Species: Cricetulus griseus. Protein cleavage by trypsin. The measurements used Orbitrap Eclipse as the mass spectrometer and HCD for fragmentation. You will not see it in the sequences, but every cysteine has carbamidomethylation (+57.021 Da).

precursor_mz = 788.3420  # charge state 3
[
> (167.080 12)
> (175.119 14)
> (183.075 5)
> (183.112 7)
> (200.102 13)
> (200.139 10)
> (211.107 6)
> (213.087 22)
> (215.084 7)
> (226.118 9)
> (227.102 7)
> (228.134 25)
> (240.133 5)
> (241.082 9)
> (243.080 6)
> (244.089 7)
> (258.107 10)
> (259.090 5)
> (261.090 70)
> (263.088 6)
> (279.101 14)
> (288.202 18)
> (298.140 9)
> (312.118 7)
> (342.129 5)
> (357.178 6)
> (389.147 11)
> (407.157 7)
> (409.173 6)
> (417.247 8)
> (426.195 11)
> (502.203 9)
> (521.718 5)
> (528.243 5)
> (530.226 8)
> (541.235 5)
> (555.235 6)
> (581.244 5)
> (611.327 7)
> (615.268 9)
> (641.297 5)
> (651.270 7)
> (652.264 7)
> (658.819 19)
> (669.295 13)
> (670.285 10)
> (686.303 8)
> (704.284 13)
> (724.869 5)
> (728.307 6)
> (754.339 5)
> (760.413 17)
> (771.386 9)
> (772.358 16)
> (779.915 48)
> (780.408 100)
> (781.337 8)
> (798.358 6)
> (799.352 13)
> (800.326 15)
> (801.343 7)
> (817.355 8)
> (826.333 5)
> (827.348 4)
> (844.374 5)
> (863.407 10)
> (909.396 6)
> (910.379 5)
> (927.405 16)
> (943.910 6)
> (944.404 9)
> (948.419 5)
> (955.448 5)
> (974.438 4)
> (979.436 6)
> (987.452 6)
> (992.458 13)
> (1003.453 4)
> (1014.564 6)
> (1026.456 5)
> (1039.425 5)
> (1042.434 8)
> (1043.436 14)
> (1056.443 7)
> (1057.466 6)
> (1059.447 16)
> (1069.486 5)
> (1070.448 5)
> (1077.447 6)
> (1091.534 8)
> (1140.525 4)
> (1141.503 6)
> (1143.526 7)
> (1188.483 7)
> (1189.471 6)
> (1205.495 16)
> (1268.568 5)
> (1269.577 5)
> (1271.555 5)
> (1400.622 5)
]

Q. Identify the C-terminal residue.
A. Methionine (M)

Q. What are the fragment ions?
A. 279.101 is y2+, 407.157 is y3+, 704.284 is y6+, 1205.495 is y10+, 228.134 is b2+, 357.178 is b3+, 528.243 is b5+, 615.268 is b6+, 686.303 is b7+, 817.355 is b8+, 1059.447 is b11+, 261.090 is y2-H2O+, 389.147 is y3-H2O+, 530.226 is y9-NH3++, 1188.483 is y10-NH3+, 909.396 is y17-H2O++, 211.107 is b2-NH3+, 669.295 is b7-NH3+, 799.352 is b8-H2O+, 800.326 is b8-NH3+, 1042.434 is b11-NH3+, 1140.525 is b12-H2O+, 1141.503 is b12-NH3+, 1269.577 is b13-H2O+, 200.139 is a2+, 298.140 is internal PEA, 342.129 is internal DPE, 426.195 is internal PEAQ, 555.235 is internal PEAQE

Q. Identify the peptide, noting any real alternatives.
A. {"LNEGNSAMANGVEEKDPEAQEM": "very strong"}

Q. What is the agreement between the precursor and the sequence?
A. The theoretical value, m/z 788.3424, yields a relative error of -0.5 ppm.

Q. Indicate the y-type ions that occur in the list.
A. y2, y3, y6 and y10.

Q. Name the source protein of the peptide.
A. Septin-9 (Septin9, A0A9J7JUL8), residues 585 to 606 (shared; other genes: 4).